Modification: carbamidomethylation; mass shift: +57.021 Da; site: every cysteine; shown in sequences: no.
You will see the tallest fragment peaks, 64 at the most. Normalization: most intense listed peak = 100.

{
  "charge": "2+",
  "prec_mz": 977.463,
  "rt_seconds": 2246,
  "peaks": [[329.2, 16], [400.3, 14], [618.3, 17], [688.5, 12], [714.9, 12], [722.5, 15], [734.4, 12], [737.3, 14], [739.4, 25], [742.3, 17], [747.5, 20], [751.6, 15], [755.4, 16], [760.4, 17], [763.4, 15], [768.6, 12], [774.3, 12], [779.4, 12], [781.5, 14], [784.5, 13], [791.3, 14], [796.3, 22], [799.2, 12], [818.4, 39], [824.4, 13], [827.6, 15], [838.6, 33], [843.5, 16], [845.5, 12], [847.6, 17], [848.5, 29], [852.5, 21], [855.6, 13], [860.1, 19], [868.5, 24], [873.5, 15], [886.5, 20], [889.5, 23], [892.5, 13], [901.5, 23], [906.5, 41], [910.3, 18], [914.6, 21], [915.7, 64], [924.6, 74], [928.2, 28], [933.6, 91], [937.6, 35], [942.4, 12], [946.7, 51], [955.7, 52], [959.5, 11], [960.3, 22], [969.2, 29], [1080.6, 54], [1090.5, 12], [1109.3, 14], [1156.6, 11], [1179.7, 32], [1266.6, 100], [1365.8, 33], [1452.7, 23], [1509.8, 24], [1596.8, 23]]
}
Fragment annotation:
y3: 329.2
y4: 400.3
y6: 618.3
b7: 688.5
y7: 747.5
y15 2+: 755.4
y16 2+: 799.2
y8: 818.4
y17 2+: 855.6
y9: 933.6
y10: 1080.6
y11: 1179.7
y12: 1266.6
y13: 1365.8
y14: 1452.7
y15: 1509.8
y16: 1596.8
Candidate: EDLSGSVSVFDAEAFAPGR
Estimated confidence: 0.99
Modifications: none | Formula: C85H128N22O31 | Cleavages seen: 14 of 18 | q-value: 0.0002 | Observed mass: 1952.911 Da | Order taken from the database: E1-D2, A14-F15, P17-R19

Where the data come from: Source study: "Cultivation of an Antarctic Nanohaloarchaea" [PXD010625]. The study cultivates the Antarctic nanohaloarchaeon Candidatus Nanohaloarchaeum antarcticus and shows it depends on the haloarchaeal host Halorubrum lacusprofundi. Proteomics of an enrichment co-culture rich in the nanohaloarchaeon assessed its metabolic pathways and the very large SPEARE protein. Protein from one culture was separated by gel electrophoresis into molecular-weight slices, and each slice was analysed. Sample details: run type: fraction series; organism: Candidatus Nanohaloarchaeum antarcticus with Halorubrum lacusprofundi (enrichment co-culture); material: cells (whole cell protein extract); extract: SDS-PAGE gel slice, in-gel trypsin digest; fraction: gel slice 95-175 kDa. Digestion enzyme: trypsin. Instrument of acquisition: Orbitrap Fusion Lumos. MS2 resolution: low (0.5 m/z tolerance).